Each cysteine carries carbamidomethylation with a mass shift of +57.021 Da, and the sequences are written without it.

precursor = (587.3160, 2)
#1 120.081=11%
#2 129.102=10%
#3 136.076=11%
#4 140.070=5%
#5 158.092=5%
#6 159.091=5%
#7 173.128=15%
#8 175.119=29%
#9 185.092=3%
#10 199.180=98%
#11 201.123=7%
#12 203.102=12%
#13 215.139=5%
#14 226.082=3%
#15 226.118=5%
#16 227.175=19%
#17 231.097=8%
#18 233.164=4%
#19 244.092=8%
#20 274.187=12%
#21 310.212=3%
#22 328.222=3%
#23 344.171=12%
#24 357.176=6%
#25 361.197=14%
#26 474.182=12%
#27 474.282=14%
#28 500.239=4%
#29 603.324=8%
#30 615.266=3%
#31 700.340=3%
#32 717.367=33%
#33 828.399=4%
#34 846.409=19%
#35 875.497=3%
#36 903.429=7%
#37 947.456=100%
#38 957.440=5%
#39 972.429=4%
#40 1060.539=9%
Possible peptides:
#1 LITENEIWR (prob. 0.99)
PTMs: none; Formula: C53H84N14O16; Calculated mass: 1172.6190 Da; Precursor mass error: -1.3 ppm; Cleavages seen: 8 of 8; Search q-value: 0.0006; Source protein: Putative cytochrome b6 (qcrB, Q1Q5P0); Taxon: Kuenenia stuttgartiensis; Observed mass: 1172.617 Da; Residues whose order the peaks leave open: none
Marked peaks:
* 947.46 = y7
* 199.18 = a2
* 717.37 = y5
* 175.12 = y1
* 846.41 = y6
* 227.18 = b2
* 361.20 = y2
* 474.28 = y3
* 203.10 = internal-TE-CO
* 344.17 = y2-NH3
* 474.18 = internal-TENE
* 1060.54 = y8
* 603.32 = y4
* 244.09 = internal-EN
* 231.10 = internal-TE
* 357.18 = internal-NEI
* 215.14 = internal-IT
* 158.09 = y1-NH3
* 159.09 = immonium W
* 828.40 = y6-H2O
* 226.08 = internal-EN-H2O
* 310.21 = b3-H2O
* 328.22 = b3

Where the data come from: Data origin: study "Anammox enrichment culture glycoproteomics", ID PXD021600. The study's record names Candidatus Kuenenia stuttgartensis and Candidatus Brocadia sapporoensis. Recorded for this sample: material: enrichment culture biomass. Peptides were generated by digestion with trypsin. Note that the data were acquired on Q Exactive with HCD fragmentation.